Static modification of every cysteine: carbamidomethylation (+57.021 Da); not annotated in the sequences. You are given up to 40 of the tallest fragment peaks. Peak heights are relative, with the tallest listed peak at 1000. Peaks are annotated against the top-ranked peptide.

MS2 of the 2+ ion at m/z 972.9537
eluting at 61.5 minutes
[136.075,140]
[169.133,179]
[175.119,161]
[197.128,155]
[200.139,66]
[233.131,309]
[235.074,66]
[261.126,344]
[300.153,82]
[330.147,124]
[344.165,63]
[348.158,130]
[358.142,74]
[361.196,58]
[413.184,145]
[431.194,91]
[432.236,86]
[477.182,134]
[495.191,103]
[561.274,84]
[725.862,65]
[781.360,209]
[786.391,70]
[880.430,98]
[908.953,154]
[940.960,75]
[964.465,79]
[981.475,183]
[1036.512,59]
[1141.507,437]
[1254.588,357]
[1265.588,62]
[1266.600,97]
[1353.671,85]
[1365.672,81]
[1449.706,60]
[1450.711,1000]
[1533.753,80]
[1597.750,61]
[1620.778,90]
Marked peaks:
- 1450.711: y12
- 1141.507: y9
- 1254.588: y10
- 261.126: b2
- 233.131: a2
- 781.360: y6
- 981.475: y8
- 175.119: y1
- 197.128: b2-CH4SO
- 136.075: Imm-Y
- 477.182: b4-H2O
- 348.158: b3
- 330.147: b3-H2O
- 495.191: b4
- 880.430: y7
- 431.194: b4-CH4SO
- 1620.778: y14-CH4SO
- 432.236: y3
- 1353.671: y11
- 561.274: y4
- 1533.753: y13-CH4SO
- 940.960: p-CH4SO++
- 786.391: b7-H2O
- 235.074: internal SM[+15.9949]
- 725.862: y12++
- 344.165: internal M[+15.9949]PV
- 1597.750: y13
- 361.196: y2
ID: M[+15.9949]LSM[+15.9949]PVICTVGYEAWR - 0.99
Formula: C85H133N21O25S3
Precursor mass error: -0.8 ppm
Bonds covered: 13 of 15
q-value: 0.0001
Source protein: Corrinoid/iron-sulfur protein small subunit (acsD, Q07341)
Organism: Moorella thermoacetica
Observed mass: 1943.893 Da

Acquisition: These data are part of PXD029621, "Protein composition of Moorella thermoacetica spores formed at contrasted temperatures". Sample from Moorella thermoacetica ATCC 39073. Experimental condition: strain: ATCC 39073; material: spores; treatment: sporulation at 55 °C; medium: meat liver agar; extract: total spore protein extract. Proteins were proteolysed with trypsin. Tandem mass spectra were obtained on Exactive Plus by means of HCD fragmentation.